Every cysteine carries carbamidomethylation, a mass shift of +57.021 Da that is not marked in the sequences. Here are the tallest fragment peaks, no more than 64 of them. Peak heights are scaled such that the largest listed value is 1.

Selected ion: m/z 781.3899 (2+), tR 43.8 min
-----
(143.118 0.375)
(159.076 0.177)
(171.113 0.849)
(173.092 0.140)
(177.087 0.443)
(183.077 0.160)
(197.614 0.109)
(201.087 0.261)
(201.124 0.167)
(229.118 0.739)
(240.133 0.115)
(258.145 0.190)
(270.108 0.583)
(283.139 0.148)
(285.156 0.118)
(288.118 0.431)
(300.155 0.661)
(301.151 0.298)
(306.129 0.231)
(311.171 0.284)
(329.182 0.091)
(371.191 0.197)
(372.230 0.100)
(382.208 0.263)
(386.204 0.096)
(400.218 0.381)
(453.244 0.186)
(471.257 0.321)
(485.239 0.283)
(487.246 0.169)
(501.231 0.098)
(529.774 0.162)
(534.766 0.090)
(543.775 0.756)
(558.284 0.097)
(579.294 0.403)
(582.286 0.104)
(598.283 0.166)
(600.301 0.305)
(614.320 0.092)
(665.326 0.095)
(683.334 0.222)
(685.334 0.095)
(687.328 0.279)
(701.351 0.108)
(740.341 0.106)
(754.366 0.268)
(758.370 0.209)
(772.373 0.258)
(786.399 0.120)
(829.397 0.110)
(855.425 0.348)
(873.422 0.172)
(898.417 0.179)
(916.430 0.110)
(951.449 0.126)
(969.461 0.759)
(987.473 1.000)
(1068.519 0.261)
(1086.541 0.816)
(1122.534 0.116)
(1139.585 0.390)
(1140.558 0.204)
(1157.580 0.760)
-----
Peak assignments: 177.09 is y2, 306.13 is y3, 171.11 is b2, 258.15 is b3, 329.18 is b4, 400.22 is b5, 471.26 is b6, 600.30 is b7, 701.35 is b8, 873.42 is b10, 987.47 is b11, 1086.54 is b12, 1157.58 is b13, 159.08 is y2-H2O, 288.12 is y3-H2O, 240.13 is b3-H2O, 311.17 is b4-H2O, 382.21 is b5-H2O, 453.24 is b6-H2O, 582.29 is b7-H2O, 683.33 is b8-H2O, 754.37 is b9-H2O, 855.43 is b10-H2O, 969.46 is b11-H2O, 1140.56 is b13-NH3, 143.12 is a2, 173.09 is TA internal, 183.08 is AE-H2O internal, 201.09 is AE internal, 201.12 is VE-CO internal, 229.12 is VE internal, 285.16 is NVA internal, 300.16 is AVE internal, 301.15 is ASAA internal, 371.19 is AVEA internal, 386.20 is ATNV internal
Ranked matches: {"VASAAAETATNVAVEAS": "99%"}
Share of listed intensity explained: 68%; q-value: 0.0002; Taxon: Sordaria macrospora; Neutral mass: 1560.765 Da

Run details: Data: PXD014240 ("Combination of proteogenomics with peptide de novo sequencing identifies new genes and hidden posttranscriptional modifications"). Sample: Sordaria macrospora. Digestion enzyme: trypsin.